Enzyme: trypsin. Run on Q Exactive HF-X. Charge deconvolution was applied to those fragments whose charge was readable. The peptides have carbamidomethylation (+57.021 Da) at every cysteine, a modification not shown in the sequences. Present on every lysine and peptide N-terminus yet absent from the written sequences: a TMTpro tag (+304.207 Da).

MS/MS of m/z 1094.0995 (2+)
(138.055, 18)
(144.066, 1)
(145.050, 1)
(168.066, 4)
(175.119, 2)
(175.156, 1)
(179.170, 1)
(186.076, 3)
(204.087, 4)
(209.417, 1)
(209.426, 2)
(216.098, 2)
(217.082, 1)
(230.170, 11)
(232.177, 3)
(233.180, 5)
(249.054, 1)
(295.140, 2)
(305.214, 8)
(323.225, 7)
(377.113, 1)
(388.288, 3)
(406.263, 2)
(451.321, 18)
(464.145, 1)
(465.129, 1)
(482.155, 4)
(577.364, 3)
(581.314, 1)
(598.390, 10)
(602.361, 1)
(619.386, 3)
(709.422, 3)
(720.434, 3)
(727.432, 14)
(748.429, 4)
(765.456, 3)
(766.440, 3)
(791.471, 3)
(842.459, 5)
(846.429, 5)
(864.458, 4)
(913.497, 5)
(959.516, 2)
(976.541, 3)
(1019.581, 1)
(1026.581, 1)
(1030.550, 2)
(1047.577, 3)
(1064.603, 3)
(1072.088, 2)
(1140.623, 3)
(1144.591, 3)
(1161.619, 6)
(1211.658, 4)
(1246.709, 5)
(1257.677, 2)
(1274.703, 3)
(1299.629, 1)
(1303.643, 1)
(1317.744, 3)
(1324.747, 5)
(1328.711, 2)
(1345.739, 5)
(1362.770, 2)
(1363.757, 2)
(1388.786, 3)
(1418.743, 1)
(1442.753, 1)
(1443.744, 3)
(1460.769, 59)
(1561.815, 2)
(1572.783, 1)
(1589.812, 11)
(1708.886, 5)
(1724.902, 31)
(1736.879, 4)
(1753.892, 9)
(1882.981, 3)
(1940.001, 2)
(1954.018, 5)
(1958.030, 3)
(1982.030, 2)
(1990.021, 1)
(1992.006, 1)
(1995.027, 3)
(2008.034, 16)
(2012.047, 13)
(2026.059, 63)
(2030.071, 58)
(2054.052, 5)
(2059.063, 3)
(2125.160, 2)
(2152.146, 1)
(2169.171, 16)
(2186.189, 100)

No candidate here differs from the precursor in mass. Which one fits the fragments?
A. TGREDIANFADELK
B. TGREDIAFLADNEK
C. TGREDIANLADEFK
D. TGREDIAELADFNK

Result: C, TGREDIANLADEFK. Matched b and y fragment ions: 14 for A, 11 for B, 22 for C and 11 for D.

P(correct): 0.99
Ions assigned: whole tag (305.214), b1 (406.263), y1 (451.321), b8^2 (581.314), y2 (598.390), b3-17 (602.361), b3 (619.386), y3-18 (709.422), a4 (720.434), y3 (727.432), b4 (748.429), y4 (842.459), b5-17 (846.429), y5 (913.497), b6-17 (959.516), b6 (976.541), a7 (1019.581), y6 (1026.581), b7-17 (1030.550), b7 (1047.577), y7 (1140.623), b8-17 (1144.591), b8 (1161.619), y8 (1211.658), a9 (1246.709), b9-17 (1257.677), b9 (1274.703), a10 (1317.744), y9 (1324.747), b10-17 (1328.711), b10 (1345.739), b11-18 (1442.753), b11-17 (1443.744), b11 (1460.769), a12 (1561.815), b12-17 (1572.783), b12 (1589.812), a13 (1708.886), y12 (1724.902), b13 (1736.879)